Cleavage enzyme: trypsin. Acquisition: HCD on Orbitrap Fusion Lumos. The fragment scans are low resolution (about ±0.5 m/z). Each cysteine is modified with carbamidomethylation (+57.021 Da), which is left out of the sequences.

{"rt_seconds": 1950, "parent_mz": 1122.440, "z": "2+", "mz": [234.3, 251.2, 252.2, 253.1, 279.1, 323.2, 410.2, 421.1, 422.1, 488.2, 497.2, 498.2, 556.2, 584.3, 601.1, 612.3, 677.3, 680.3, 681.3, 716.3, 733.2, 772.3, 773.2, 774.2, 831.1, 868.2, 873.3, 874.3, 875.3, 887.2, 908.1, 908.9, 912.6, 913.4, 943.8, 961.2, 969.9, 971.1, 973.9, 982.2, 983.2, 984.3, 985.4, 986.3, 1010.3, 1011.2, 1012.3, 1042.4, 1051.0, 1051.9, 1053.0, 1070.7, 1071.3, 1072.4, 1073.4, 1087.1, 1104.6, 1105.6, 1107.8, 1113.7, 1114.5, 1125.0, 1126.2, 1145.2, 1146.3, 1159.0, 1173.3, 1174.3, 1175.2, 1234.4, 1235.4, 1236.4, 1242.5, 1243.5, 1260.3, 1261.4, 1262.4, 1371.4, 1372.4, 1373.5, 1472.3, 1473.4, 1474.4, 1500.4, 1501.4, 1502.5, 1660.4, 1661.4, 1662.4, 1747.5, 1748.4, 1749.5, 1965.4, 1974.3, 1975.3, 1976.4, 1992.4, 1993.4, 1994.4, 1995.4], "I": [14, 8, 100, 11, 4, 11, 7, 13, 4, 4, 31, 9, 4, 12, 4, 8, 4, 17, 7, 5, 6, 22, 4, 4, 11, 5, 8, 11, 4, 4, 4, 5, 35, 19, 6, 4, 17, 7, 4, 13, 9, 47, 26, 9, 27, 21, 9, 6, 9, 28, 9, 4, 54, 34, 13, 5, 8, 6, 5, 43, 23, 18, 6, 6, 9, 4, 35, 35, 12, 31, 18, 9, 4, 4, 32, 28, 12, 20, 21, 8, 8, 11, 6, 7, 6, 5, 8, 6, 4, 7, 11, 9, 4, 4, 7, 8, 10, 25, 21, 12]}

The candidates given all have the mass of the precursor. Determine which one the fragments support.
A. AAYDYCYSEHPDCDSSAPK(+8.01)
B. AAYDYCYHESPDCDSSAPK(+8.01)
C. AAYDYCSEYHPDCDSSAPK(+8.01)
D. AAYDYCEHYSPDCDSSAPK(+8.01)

The answer is AAYDYCEHYSPDCDSSAPK(+8.01), option D.

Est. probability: 0.99
Explained peaks: y2 (252.2), y3 (323.2), y4 (410.2), b4 (421.1), b4 M+1 (422.1), y5 (497.2), y5 M+1 (498.2), a5 (556.2), b5 (584.3), y6 (612.3), y12-18^2 (677.3), a6 (716.3), y7 (772.3), y7 M+1 (773.2), b7 (873.3), b14^2 (874.3), y8 (887.2), y15^2 (912.6), y16^2 (969.9), a8 (982.2), y9 (984.3), y9 M+1 (985.4), b8 (1010.3), b8 M+1 (1011.2), y17-18^2 (1042.4), y10 (1071.3), y10 M+1 (1072.4), parent-18^2 (1113.7), b9 (1173.3), y11 (1234.4), y11 M+1 (1235.4), b10-18 (1242.5), b10 (1260.3), b10 M+1 (1261.4), y12 (1371.4), y12 M+1 (1372.4), b12 (1472.3), y13 (1500.4), y13 M+1 (1501.4), y14 (1660.4), y14 M+1 (1661.4), b14 (1747.5)